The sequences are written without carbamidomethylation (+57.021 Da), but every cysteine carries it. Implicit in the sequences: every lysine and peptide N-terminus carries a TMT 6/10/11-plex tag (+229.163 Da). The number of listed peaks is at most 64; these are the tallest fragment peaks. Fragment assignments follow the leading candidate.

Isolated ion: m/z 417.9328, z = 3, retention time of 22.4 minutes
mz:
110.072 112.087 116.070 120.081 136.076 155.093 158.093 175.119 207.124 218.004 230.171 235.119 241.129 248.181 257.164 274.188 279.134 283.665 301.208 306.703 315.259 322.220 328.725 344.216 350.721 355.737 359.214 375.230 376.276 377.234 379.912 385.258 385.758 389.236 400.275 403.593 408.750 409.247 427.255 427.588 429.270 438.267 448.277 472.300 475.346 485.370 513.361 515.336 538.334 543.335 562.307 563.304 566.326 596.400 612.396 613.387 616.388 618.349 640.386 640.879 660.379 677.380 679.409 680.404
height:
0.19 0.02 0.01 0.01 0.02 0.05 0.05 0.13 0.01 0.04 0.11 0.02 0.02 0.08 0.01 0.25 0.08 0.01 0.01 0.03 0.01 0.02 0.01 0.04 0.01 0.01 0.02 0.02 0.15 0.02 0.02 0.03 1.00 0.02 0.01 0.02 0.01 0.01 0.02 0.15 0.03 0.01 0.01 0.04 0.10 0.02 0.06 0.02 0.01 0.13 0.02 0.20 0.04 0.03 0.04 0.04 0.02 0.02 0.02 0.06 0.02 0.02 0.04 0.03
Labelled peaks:
imm H 110.072
cleaved tag 230.171
y(3)++ 306.703
b(1) 359.214
y(1) 376.276
b(2) 472.300
y(2) 475.346
a(3) 515.336
b(3) 543.335
y(3) 612.396
b(4) 640.386
Proposed peptide: ELAPHVK
Confidence: secure, 99%
Next best: n/a
Modified residues: only the fixed ones
Chemical formula: C52[13C]8H100N12[15N]2O14
Calculated mass: 1250.7753 Da
Intensity explained: 22%
Backbone bonds with an ion: 6 of 6
Observed mass: 1250.777 Da
Stretches of unproven order: none

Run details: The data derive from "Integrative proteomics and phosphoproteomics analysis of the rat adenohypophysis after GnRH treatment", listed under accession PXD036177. The sample analysed here came from Rattus norvegicus. Sample details: material: adenohypophysis; multiplexed conditions: negative control and GnRH (gonadorelin) treated. Digested with trypsin. Instrument: Q Exactive HF (fragmentation by HCD).